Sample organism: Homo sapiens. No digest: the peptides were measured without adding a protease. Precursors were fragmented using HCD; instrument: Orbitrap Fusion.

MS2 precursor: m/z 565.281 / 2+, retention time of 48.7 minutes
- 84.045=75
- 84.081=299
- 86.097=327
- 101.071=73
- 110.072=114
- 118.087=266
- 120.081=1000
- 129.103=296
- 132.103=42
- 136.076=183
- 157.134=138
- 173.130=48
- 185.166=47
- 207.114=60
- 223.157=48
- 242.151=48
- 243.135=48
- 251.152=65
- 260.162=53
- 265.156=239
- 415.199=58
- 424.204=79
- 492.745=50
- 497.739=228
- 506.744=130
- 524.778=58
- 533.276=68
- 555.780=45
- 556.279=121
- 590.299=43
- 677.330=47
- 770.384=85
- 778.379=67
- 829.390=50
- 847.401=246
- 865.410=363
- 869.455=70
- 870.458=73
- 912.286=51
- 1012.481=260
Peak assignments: 84.045 is E-H2O immonium; 84.081 is K-NH3 immonium; 101.071 is Q immonium; 118.087 is y1; 120.081 is F immonium; 265.156 is y2; 424.204 is b8-H2O^2; 497.739 is b9-H2O^2; 506.744 is b9^2; 533.276 is b4; 556.279 is prec-H2O^2; 590.299 is b5; 677.330 is b6; 778.379 is b7; 847.401 is b8-H2O; 865.410 is b8; 1012.481 is b9
Proposed peptide: KQFEGSTSFV
Confidence: firm, 99%
Theoretical neutral mass: 1128.5451 Da
Explained intensity: 64%
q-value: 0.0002
Protein: Syntaxin-binding protein 6 (STXBP6, Q8NFX7)
Organism: Homo sapiens
Observed mass: 1128.547 Da